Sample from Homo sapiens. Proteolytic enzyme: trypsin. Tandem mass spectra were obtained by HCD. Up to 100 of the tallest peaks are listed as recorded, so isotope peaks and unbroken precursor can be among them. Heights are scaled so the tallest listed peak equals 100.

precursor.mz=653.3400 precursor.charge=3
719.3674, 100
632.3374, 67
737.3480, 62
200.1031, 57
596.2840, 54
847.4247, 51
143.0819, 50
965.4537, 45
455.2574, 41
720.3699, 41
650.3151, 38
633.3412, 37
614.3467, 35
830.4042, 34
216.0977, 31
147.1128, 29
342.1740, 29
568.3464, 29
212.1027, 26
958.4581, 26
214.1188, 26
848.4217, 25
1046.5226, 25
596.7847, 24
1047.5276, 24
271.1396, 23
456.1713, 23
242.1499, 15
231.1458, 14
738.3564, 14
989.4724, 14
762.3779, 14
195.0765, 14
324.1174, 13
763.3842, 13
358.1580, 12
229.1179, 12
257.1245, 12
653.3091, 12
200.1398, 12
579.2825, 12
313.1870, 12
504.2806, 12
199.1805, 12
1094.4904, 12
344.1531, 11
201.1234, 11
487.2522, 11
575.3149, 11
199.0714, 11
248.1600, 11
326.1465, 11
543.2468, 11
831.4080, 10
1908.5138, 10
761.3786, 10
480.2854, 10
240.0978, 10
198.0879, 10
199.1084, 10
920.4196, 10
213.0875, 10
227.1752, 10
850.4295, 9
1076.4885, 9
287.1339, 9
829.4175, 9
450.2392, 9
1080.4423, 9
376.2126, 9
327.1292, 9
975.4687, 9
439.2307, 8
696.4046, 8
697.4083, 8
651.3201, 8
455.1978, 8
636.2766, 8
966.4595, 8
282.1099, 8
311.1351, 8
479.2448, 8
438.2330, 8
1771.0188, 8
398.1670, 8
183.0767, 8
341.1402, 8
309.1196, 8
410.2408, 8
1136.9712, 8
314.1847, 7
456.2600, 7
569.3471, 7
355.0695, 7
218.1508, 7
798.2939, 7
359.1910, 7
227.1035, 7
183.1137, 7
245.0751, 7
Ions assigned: {"147.1128": "y1", "248.1600": "y2", "504.2806": "y4", "575.3149": "y5", "632.3374": "y6", "719.3674": "y7", "847.4247": "y8", "1046.5226": "y10", "143.0819": "b2", "214.1188": "b3", "342.1740": "b4", "455.2574": "b5", "568.3464": "b6", "696.4046": "b7", "359.1910": "y3-17", "487.2522": "y4-17", "829.4175": "y8-18", "830.4042": "y8-17", "958.4581": "y9-17", "479.2448": "y9-18(2+)", "579.2825": "y11-17(2+)", "438.2330": "b5-17", "314.1847": "a4", "198.0879": "int(SGA-18)", "216.0977": "int(SGA)", "257.1245": "int(GAQ)", "271.1396": "int(AAQ)", "287.1339": "int(SQA)", "313.1870": "int(AQL)", "456.2600": "b5 iso1", "569.3471": "b6 iso1", "633.3412": "y6 iso1", "697.4083": "b7 iso1", "720.3699": "y7 iso1", "831.4080": "y8-17 iso1", "848.4217": "y8 iso1", "1047.5276": "y10 iso1"}
Best candidate: AAAQLLQSQAQQSGAQQTK isolated at M+1 (prob. 90%)
Mods: none; Calculated mass: 1956.0025 Da; Cleavages seen: 14 of 18; Species: Homo sapiens